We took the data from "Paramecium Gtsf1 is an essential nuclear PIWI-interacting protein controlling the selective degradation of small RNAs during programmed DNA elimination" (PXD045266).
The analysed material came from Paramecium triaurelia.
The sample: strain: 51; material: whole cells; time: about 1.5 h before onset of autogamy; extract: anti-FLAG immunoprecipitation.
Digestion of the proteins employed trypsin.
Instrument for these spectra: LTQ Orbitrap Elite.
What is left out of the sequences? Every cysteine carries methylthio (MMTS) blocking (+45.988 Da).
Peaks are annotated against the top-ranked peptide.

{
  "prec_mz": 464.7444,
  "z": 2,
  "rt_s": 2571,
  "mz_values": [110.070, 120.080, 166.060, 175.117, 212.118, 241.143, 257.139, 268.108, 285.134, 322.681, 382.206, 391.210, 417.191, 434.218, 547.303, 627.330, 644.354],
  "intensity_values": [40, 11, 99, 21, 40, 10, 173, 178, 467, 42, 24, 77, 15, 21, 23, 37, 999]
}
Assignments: 110.070 (imm H), 120.080 (imm F), 175.117 (y1), 257.139 (a2), 285.134 (b2), 322.681 (y5²⁺), 391.210 (y6²⁺), 417.191 (y3-NH3), 434.218 (y3), 547.303 (y4), 627.330 (y5-NH3), 644.354 (y5)
Proposed peptide: FHPIMQR
Probability: 0.99
PTMs: none
Chemical formula: C42H65N13O9S
Mass error: -0.7 ppm
Share of listed intensity explained: 85%
Bonds covered: 5 of 6
Precursor neutral mass: 927.474 Da
Cleavage: one end was not made by the enzyme